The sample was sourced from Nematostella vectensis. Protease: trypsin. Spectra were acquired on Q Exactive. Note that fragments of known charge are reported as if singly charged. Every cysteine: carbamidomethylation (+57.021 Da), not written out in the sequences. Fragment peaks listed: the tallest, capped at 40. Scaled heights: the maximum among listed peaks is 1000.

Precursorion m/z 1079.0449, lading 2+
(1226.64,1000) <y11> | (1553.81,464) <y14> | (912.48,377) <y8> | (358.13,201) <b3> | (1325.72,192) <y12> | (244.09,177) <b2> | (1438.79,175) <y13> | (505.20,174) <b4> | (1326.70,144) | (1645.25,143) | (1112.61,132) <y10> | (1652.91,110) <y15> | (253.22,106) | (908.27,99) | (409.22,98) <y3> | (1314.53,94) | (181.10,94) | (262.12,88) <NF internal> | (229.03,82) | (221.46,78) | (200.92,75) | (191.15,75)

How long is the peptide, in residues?
Peptide length = 19 residues.

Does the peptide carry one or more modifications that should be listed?
No modification to report.

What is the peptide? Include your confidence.
NENFVDLVNTVTSTTLAYR [secure]

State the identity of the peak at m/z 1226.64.
The m/z 1226.64 peak is y11, meaning the last 11 residues (NTVTSTTLAYR), charge 1+.

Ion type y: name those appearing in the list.
y3, y8, y10, y11, y12, y13, y14 and y15.